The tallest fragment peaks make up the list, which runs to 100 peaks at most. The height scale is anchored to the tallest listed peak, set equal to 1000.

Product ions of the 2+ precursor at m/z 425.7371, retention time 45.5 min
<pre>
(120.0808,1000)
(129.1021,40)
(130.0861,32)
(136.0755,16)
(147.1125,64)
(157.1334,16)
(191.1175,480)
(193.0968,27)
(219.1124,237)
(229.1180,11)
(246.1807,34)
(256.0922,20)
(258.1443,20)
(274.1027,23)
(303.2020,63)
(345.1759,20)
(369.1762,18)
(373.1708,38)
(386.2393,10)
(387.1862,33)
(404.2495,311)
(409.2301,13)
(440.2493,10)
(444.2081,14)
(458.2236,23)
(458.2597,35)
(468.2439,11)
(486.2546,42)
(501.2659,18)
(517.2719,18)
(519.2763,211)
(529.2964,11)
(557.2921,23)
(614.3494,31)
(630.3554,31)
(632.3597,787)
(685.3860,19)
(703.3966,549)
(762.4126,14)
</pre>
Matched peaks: 147.1125 = y1 +K, 246.1807 = y2 +V, 303.2020 = y3 +G, 404.2495 = y4 +T, 519.2763 = y5 +D, 632.3597 = y6 +L, 703.3966 = y7 +A, 219.1124 = b2 +FA, 129.1021 = y1-H2O, 130.0861 = y1-NH3, 386.2393 = y4-H2O, 501.2659 = y5-H2O, 614.3494 = y6-H2O, 685.3860 = y7-H2O, 191.1175 = a2, 229.1180 = internal LD, 256.0922 = internal DTG-H2O, 258.1443 = internal TGV, 274.1027 = internal DTG, 373.1708 = internal DTGV, 387.1862 = internal LDTG, 120.0808 = imm(F)
ID: FALDTGVK
Conf.: 99%
Modifications: none
Molecular formula: C39H63N9O12
Error: +0.0 ppm
Explained intensity: 92%
Cleavages seen: 7 of 7
From protein: Triosephosphate isomerase (TPI1, Q9P940)
Protein positions: 115-122
Taxon: Candida albicans

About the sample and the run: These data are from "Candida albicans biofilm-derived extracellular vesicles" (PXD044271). Sample: Candida albicans. Sample conditions: strain: SC5314; material: biofilm-derived extracellular vesicles; medium: RPMI 1640 with HEPES; time: 48 h biofilm growth. Protease used: trypsin. Measurements were performed with Q Exactive HF as the instrument.